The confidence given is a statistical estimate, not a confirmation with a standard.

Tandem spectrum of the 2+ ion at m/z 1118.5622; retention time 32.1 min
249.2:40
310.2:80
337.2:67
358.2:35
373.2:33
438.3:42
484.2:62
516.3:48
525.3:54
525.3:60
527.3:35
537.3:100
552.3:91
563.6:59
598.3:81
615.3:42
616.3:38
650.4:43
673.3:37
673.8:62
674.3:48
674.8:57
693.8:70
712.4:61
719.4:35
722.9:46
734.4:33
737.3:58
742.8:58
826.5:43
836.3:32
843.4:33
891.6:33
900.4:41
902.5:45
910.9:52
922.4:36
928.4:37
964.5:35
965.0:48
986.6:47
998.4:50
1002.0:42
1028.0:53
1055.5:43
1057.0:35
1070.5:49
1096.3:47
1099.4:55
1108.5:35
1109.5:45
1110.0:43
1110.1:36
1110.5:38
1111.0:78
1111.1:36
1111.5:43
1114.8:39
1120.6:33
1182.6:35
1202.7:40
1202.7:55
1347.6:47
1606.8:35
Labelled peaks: 310.2 [y2]; 438.3 [y3]; 650.4 [y5]; 891.6 [y7]; 1202.7 [y10]; 552.3 [b5]; 1109.5 [precursor-H2O++]
Putative peptide: GFVTFDDHDPVDKIVLQKY
Confidence: firm, 99%
Chemical formula: C104H154N24O31
Share of listed intensity explained: 13%
Cleavages seen: 6 of 18
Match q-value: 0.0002
Protein: Heterogeneous nuclear ribonucleoproteins A2/B1 (HNRNPA2B1, P22626)
Residues: 156-174
Protein's organism: Homo sapiens
Observed mass: 2235.110 Da
Residues whose order the peaks leave open: G1-F5, D6-D9, P10-D12, K13-I14, V15-L16, K18-Y19

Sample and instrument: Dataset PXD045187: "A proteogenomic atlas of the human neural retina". The sample comes from Homo sapiens. Recorded for this sample: material: neural retina; clinical group: healthy (no visual impairment). The enzyme used for digestion was chymotrypsin. Which instrument? timsTOF Pro 2. MS2 resolution: low (0.5 m/z tolerance).